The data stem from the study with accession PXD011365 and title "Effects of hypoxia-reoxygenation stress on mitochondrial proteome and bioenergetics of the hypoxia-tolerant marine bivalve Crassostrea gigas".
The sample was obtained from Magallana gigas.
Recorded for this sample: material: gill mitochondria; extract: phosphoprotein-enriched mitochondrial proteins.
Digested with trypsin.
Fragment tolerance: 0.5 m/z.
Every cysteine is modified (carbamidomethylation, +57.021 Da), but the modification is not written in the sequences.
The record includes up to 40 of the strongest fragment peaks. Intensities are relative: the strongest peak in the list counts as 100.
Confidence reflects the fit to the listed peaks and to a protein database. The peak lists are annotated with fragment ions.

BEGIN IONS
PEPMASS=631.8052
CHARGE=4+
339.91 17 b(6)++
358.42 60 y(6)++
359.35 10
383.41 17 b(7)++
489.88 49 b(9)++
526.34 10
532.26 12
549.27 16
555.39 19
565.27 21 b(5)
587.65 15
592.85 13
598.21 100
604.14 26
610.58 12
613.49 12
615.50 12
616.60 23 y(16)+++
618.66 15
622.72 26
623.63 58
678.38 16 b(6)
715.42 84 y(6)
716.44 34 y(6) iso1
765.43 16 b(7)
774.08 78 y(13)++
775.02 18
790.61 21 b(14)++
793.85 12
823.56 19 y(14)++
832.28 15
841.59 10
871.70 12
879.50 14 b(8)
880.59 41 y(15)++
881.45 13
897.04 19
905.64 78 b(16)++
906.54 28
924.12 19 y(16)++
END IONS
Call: HLAENLSNVNSRDETEPQNQTK
ID confidence: 99%
Other possibilities: none in contention
Modifications: none
Formula: C102H166N34O41
Monoisotopic mass: 2523.1950 Da
Error: -1.3 ppm
Explained intensity: 56%
Bonds covered: 7 of 21
Protein match: Uncharacterized protein (CGI_10008857, K1PWC8)
Neutral mass: 2523.192 Da
Residues the ladder does not order: H1-N5, N10-E14, T15-E16, P17-K22